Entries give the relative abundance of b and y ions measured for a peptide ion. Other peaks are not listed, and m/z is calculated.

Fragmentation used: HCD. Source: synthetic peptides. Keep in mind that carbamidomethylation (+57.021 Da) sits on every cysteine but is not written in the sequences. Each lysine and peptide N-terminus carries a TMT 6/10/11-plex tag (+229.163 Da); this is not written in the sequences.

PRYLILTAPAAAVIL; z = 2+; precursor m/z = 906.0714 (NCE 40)
BEGIN PEAKS
{579.366, 100} (b8++)
{663.411, 85} (b10++)
{543.847, 62} (b7++)
{1157.724, 55} (b8)
{698.929, 34} (b11++)
{627.892, 28} (b9++)
{1086.687, 22} (b7)
{872.556, 15} (b5)
{985.640, 15} (b6)
{245.186, 8} (y2)
{1467.889, 8} (b12)
{734.448, 7} (b12++)
{759.471, 5} (b4)
{483.324, 4} (b2)
{1325.814, 4} (b10)
{1396.851, 4} (b11)
END PEAKS

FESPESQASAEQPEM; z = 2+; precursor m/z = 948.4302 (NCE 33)
BEGIN PEAKS
{376.154, 100} (y3)
{819.409, 47} (b5)
{593.313, 46} (b3)
{1392.648, 41} (b11)
{1034.499, 39} (b7)
{1105.536, 34} (b8)
{906.441, 27} (b6)
{1520.707, 27} (b12)
{506.281, 25} (b2)
{1192.568, 24} (b9)
{1263.605, 18} (b10)
{279.101, 13} (y2)
{377.239, 5} (b1)
{150.058, 4} (y1)
END PEAKS

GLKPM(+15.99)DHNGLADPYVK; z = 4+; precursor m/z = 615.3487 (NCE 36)
BEGIN PEAKS
{735.460, 100} (y4)
{475.344, 86} (y2)
{475.596, 78} (b9+++)
{376.276, 67} (y1)
{638.407, 48} (y3)
{575.312, 46} (b12+++)
{456.588, 30} (b8+++)
{862.464, 28} (b12++)
{368.234, 25} (y4++)
{558.828, 22} (b6++)
{379.270, 13} (b3++)
{627.357, 13} (b7++)
{850.487, 13} (y5)
{513.290, 12} (b10+++)
{921.524, 11} (y6)
{712.890, 10} (b9++)
{769.432, 9} (b10++)
{536.969, 8} (b11+++)
{418.574, 7} (b7+++)
{684.379, 6} (b8++)
{757.534, 5} (b3)
{804.950, 5} (b11++)
{501.315, 3} (b5++)
{1116.649, 3} (b6)
{400.276, 2} (b2)
{425.747, 2} (y5++)
{671.869, 2} (y10++)
{287.192, 1} (b1)
{1034.608, 1} (y7)
{1091.630, 1} (y8)
END PEAKS

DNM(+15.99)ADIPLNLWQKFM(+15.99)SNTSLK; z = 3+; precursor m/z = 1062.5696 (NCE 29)
BEGIN PEAKS
{792.340, 100} (b5)
{905.424, 89} (b6)
{376.276, 82} (y1)
{1141.143, 82} (y15++)
{1197.685, 71} (y16++)
{878.514, 39} (y6)
{345.197, 36} (b1)
{489.360, 29} (y2)
{1007.545, 29} (b13++)
{922.511, 25} (y11++)
{1025.550, 25} (y7)
{765.442, 21} (y9++)
{791.482, 21} (y5)
{1172.618, 21} (y8)
{677.313, 18} (b4)
{576.392, 14} (y3)
{677.440, 14} (y4)
{829.471, 14} (y10++)
{1081.079, 14} (b14++)
{1115.560, 14} (b8)
{1255.198, 14} (y17++)
{1342.687, 14} (b10)
{1421.256, 14} (y20++)
{1529.876, 14} (y9)
{459.240, 11} (b2)
{1229.603, 11} (b9)
{1290.717, 11} (y18++)
{1405.717, 11} (b20++)
{1528.767, 11} (b11)
{979.053, 7} (y12++)
END PEAKS

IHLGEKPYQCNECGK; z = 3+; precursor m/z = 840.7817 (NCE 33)
BEGIN PEAKS
{964.474, 100} (y12++)
{343.254, 78} (b1)
{568.863, 78} (b6++)
{1089.545, 67} (y14++)
{480.313, 56} (b2)
{1021.016, 44} (y13++)
{433.297, 33} (y2)
{871.442, 33} (y10++)
{1384.619, 33} (y9)
{376.276, 22} (y1)
{593.328, 22} (y3)
{593.397, 22} (b3)
{698.921, 22} (b8++)
{762.951, 22} (b9++)
{779.461, 22} (b5)
{836.413, 22} (y5)
{899.987, 22} (b11++)
{996.444, 22} (y6)
{722.370, 11} (y4)
END PEAKS

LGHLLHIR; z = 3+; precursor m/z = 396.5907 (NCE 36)
BEGIN PEAKS
{400.276, 100} (b2)
{538.346, 74} (y4)
{537.335, 72} (b3)
{425.262, 56} (y3)
{175.119, 40} (y1)
{269.171, 28} (b3++)
{343.254, 24} (b1)
{651.430, 24} (y5)
{213.135, 22} (y3++)
{288.203, 22} (y2)
{269.677, 8} (y4++)
{650.419, 8} (b4)
{326.219, 5} (y5++)
{325.713, 4} (b4++)
{763.503, 4} (b5)
END PEAKS

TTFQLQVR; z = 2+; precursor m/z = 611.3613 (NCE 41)
BEGIN PEAKS
{175.119, 100} (y1)
{707.393, 60} (b4)
{579.334, 30} (b3)
{432.266, 22} (b2)
{820.477, 20} (b5)
{948.535, 17} (b6)
{891.505, 16} (y7)
{331.218, 14} (b1)
{790.457, 12} (y6)
{274.187, 9} (y2)
{402.246, 9} (y3)
{515.330, 8} (y4)
{643.389, 6} (y5)
END PEAKS

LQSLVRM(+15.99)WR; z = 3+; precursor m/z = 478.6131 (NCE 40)
BEGIN PEAKS
{558.345, 100} (b3)
{471.313, 65} (b2)
{175.119, 60} (y1)
{343.254, 45} (b1)
{671.429, 44} (b4)
{463.803, 31} (b6++)
{361.198, 23} (y2)
{770.497, 20} (b5)
{508.234, 2} (y3)
{537.321, 2} (b7++)
END PEAKS

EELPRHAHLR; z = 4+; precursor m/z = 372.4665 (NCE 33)
BEGIN PEAKS
{488.255, 100} (b2)
{443.760, 79} (y7++)
{175.119, 68} (y1)
{288.203, 59} (y2)
{359.213, 52} (b1)
{213.135, 41} (y3++)
{427.750, 35} (b5++)
{496.280, 33} (b6++)
{425.262, 27} (y3)
{601.339, 21} (b3)
{633.358, 21} (y5)
{317.183, 19} (y5++)
{564.823, 11} (y9++)
{296.175, 9} (y7+++)
{531.798, 7} (b7++)
{248.653, 5} (y4++)
END PEAKS

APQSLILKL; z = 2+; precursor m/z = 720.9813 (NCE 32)
BEGIN PEAKS
{301.207, 100} (b1)
{1140.755, 48} (y8)
{655.434, 41} (b8++)
{602.444, 21} (y3)
{489.360, 18} (y2)
{570.881, 18} (y8++)
{715.528, 13} (y4)
{726.435, 11} (b5)
{839.519, 10} (b6)
{915.644, 9} (y6)
{613.351, 6} (b4)
{952.603, 6} (b7)
{526.319, 5} (b3)
{828.612, 5} (y5)
{398.260, 2} (b2)
{1043.703, 2} (y7)
END PEAKS